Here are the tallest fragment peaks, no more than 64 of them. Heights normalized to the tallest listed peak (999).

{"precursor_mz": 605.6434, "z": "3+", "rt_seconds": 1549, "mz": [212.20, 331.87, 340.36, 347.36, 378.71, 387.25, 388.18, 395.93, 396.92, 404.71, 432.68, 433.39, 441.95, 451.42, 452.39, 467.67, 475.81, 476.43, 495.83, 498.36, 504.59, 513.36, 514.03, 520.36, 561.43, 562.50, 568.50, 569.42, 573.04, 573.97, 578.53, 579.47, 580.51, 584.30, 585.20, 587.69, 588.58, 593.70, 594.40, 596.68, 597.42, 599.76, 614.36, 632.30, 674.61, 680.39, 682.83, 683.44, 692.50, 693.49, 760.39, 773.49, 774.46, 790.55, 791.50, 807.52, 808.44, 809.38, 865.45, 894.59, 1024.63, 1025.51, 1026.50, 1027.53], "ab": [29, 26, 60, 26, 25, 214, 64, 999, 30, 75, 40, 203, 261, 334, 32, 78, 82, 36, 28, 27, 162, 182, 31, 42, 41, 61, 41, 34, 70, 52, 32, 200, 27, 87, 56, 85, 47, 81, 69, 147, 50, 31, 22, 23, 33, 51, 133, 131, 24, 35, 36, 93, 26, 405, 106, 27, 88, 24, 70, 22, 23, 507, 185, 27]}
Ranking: {"(tmtpro)-GASC(cam)QGC(cam)PNQK(tmtpro)": "almost certain"}
PTMs: a TMTpro tag on the N-terminus, carbamidomethylation on C4, carbamidomethylation on C7 and a TMTpro tag on K11; Formula: C61[13C]14H125N19[15N]4O24S2; Explained intensity: 60%; Precursor neutral mass: 1813.908 Da; Order not shown by the fragments: G1-S3
Interpreted peaks: b5-H2O 2+ or y4 2+ 395.93, b7 1025.51, y4 790.55, y1 451.42, y2 579.47, b7 isotope 1026.50, b7 2+ 513.36, y6 2+ or b7-H2O 2+ 504.59, b10 2+ 682.83, y4 isotope 791.50, y4-NH3 773.49, b5 808.44, y5 2+ 475.81, b6 865.45, b4 680.39, b3 520.36, y2-H2O 561.43, y7 2+ 568.50, y3 693.49, y1 isotope 452.39, y2 isotope 580.51, y4-NH3 isotope 774.46, b5 isotope 809.38

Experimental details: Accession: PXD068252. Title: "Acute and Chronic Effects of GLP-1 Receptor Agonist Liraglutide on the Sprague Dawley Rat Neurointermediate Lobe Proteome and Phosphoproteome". Taxon: Rattus norvegicus. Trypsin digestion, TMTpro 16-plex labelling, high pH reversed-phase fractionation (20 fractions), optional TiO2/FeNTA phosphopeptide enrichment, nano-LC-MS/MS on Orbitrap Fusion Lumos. Sample conditions: material: neurointermediate lobe of pituitary; strain: Sprague Dawley; fraction: 10. Digestion enzyme: trypsin. MS instrument: Orbitrap Fusion Lumos | fragmentation: CID. Fragments were measured at unit resolution, so match them within 0.5 m/z.